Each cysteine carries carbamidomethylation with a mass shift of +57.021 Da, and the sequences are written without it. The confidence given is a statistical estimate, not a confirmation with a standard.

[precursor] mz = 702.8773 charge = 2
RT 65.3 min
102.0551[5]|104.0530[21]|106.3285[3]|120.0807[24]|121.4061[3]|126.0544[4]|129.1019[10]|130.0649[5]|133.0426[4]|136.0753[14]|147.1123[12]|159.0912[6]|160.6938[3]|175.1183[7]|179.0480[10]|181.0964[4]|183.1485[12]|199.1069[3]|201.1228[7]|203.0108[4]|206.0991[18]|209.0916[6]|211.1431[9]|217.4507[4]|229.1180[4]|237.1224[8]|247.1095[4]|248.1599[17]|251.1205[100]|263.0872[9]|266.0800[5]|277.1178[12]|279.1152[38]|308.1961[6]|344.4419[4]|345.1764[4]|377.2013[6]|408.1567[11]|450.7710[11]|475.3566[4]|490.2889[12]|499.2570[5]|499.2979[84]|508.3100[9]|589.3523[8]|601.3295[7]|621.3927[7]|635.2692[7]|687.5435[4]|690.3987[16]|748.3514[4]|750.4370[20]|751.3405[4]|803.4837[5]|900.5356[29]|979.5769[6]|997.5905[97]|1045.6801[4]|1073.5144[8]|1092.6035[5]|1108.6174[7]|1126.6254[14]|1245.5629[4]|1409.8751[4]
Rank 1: MFEPPLTVIETK
Confidence in the match: 99%
Modified residues: none | Monoisotopic mass: 1403.7370 Da | Explained intensity: 73% | Backbone bonds with an ion: 10 of 11 | Protein match: Calsequestrin (LOC116295963, A0A6P8I4Q8) | Position in protein: 155-166 | Neutral mass: 1403.740 Da
Peak annotations:
a2: 251.1205
y9: 997.5905
y9++: 499.2979
b2: 279.1152
y8: 900.5356
imm F: 120.0807
imm M: 104.0530
y2: 248.1599
y6: 690.3987
y10: 1126.6254
int. PL-CO: 183.1485
y1: 147.1123
y4: 490.2889
int. FE: 277.1178
b3: 408.1567
y8++: 450.7710
y1-H2O: 129.1019
int. PPLTV: 508.3100
int. PL: 211.1431
y5: 589.3523
int. TV: 201.1228
int. PPLTVI: 621.3927
y10-H2O: 1108.6174
y3: 377.2013
y9-H2O: 979.5769
int. PPL: 308.1961
y7: 803.4837
imm E: 102.0551

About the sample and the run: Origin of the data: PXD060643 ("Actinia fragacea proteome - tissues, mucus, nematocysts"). Species sampled: Actinia fragacea. The sample: material: nematocysts; extract: SDT buffer protein extract, trypsin digest. Digestion: trypsin. The instrument was Q Exactive HF.